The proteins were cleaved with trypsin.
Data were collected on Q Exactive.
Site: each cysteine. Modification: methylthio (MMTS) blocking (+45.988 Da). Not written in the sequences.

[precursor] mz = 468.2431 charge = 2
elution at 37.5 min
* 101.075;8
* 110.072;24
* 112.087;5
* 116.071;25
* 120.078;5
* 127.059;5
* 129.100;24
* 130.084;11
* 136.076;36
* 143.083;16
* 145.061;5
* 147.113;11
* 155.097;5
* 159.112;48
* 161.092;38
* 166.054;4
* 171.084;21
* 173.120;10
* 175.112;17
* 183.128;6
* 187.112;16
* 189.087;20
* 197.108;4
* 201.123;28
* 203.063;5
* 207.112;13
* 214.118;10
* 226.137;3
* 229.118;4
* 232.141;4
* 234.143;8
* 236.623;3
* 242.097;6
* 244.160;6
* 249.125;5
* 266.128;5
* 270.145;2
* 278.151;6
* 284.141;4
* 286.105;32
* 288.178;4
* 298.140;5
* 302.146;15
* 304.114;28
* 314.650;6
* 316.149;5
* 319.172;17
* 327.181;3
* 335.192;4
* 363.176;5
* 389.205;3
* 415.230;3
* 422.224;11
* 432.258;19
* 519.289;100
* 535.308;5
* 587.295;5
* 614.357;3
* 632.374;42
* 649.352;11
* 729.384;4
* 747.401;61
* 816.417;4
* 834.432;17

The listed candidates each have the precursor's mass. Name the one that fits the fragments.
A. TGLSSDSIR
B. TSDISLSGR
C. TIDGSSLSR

Answer: B
Matches (b and y ions) = 2 for A, 9 for B and 1 for C.

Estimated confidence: confident, 99%
What each peak is: [(112.087, "Imm-R-NH3"), (145.061, "SG internal"), (161.092, "a2"), (189.087, "b2"), (201.123, "IS internal"), (229.118, "DI internal"), (232.141, "y2"), (286.105, "b3-H2O"), (298.140, "SDI-H2O internal"), (302.146, "y3-NH3"), (304.114, "b3"), (316.149, "SDI internal"), (319.172, "y3"), (415.230, "y4-NH3"), (432.258, "y4"), (519.289, "y5"), (614.357, "y6-H2O"), (632.374, "y6"), (729.384, "y7-H2O"), (747.401, "y7"), (816.417, "y8-H2O"), (834.432, "y8")]
Another precursor seems to contribute: SVVNISTSK, charge 2, m/z 467.76; its peaks: y1 147.113, y2 234.143, y3 335.192, y4 422.224, y5 535.308, y6 649.352